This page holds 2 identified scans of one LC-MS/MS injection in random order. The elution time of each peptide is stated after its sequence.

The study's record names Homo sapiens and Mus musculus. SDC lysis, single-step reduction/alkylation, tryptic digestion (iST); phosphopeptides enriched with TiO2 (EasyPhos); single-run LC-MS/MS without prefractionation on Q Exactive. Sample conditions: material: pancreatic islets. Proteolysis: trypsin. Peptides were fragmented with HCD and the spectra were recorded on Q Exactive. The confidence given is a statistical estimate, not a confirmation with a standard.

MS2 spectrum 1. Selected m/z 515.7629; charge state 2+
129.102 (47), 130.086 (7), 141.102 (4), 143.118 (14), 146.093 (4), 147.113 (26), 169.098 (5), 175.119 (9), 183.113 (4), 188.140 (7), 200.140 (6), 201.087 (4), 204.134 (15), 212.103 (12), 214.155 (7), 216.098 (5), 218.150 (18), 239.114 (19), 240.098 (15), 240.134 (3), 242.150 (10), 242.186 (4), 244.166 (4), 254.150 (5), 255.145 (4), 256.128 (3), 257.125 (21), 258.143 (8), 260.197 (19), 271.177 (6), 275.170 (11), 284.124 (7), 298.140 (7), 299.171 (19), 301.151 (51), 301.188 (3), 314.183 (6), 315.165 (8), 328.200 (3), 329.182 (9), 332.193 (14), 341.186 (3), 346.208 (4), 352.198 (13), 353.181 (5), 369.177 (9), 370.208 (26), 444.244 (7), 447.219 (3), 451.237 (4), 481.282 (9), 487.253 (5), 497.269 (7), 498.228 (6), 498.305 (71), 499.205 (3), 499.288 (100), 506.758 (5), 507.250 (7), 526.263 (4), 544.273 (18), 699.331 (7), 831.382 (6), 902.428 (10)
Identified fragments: [(147.113, "y1 +K"), (204.134, "y2 +G"), (332.193, "y3 +Q"), (447.219, "y4 +N[Deamidated]"), (544.273, "y5 +P"), (831.382, "y8 +EGT"), (902.428, "y9 +A"), (200.140, "b2 +KA"), (329.182, "b3 +E"), (487.253, "b5 +GT"), (699.331, "b7 +PN[Deamidated]"), (129.102, "y1-18"), (130.086, "y1-17"), (314.183, "y3-18"), (315.165, "y3-17"), (183.113, "b2-17"), (369.177, "b4-17"), (301.188, "a3"), (506.758, "precursor-18(2+)"), (507.250, "precursor-17(2+)"), (256.128, "GTP internal")]
Top candidate: KAEGTPN[Deamidated]QGK, probability 99%
Recorded at 3.5 min

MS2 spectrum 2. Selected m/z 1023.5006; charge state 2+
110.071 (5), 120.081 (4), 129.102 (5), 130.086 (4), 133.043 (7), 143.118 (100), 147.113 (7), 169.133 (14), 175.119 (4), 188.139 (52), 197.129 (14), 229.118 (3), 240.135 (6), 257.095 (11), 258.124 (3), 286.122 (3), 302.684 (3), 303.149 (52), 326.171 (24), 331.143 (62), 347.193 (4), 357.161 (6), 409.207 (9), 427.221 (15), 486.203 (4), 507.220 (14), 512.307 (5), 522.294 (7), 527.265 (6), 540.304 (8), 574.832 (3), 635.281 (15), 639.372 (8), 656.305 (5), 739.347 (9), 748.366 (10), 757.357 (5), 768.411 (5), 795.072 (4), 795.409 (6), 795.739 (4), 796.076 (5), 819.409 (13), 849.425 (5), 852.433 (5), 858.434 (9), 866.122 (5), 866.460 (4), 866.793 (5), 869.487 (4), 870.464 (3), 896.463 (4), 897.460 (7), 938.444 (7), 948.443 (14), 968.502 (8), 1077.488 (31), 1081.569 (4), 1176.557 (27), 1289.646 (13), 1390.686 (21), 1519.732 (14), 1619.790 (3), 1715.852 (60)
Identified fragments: [(147.113, "y1 +K"), (347.193, "y3 +AE"), (507.220, "y4 +C[Carbamidomethyl]"), (635.281, "y5 +Q"), (748.366, "y6 +I"), (819.409, "y7 +A"), (948.443, "y8 +E"), (1077.488, "y9 +E"), (1176.557, "y10 +V"), (1289.646, "y11 +L"), (1390.686, "y12 +T"), (1519.732, "y13 +E"), (1715.852, "y15 +PV"), (858.434, "y15(2+)"), (938.444, "y16(2+) +C[Carbamidomethyl]"), (331.143, "b2 +[Carbamidomethyl]-IC[Carbamidomethyl]"), (527.265, "b4 +PV"), (656.305, "b5 +E"), (757.357, "b6 +T"), (129.102, "y1-18"), (130.086, "y1-17"), (849.425, "y15-18(2+)"), (739.347, "b6-18"), (852.433, "b7-18"), (143.118, "a1"), (303.149, "a2"), (169.133, "PV-28 internal"), (197.129, "PV internal"), (229.118, "VE internal"), (326.171, "PVE internal"), (357.161, "C[Carbamidomethyl]PV internal"), (427.221, "PVET internal"), (486.203, "C[Carbamidomethyl]PVE internal"), (540.304, "PVETL internal"), (639.372, "PVETLV internal"), (133.043, "Imm-C(cam)")]
Top candidate: [Carbamidomethyl]-IC[Carbamidomethyl]PVETLVEEAIQC[Carbamidomethyl]AEK, probability 85%
Recorded at 105.1 min